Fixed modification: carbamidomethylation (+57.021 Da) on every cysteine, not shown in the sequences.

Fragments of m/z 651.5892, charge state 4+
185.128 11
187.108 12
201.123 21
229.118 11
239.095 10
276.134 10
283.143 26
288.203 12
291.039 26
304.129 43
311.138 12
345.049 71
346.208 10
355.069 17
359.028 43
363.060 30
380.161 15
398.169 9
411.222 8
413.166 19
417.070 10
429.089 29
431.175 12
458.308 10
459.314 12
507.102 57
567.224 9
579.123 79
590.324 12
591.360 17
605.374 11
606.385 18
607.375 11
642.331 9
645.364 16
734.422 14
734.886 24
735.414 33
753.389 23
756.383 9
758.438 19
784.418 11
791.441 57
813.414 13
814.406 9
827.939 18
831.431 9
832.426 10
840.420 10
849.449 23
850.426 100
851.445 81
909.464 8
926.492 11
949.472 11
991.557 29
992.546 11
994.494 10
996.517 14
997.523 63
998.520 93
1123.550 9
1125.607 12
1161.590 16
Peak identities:
m/z 411.222: y3 +TYK
m/z 813.414: y7
m/z 926.492: y8 +L
m/z 997.523: y9 +A
m/z 734.886: y13^2
m/z 784.418: y14^2 +V
m/z 827.939: y15^2 +S
m/z 849.449: y23^3
m/z 949.472: b9
m/z 909.464: y8-17
Best hit: GGIRYSTDVSVDEVKALASLMTYK - probable, 90%
Modifications: none
Formula: C114H187N29O38S
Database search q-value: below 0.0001
Protein match: Glutamate dehydrogenase 1, mitochondrial (Glud1, P26443)
Location: 148-171
Measured neutral mass: 2602.328 Da
Stretches of unproven order: G2-V9, D12-K15, A18-M21, T22-K24

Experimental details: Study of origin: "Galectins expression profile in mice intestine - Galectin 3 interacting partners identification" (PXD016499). The sample was obtained from Mus musculus. The proteins were cleaved with trypsin. Spectra were acquired by HCD fragmentation.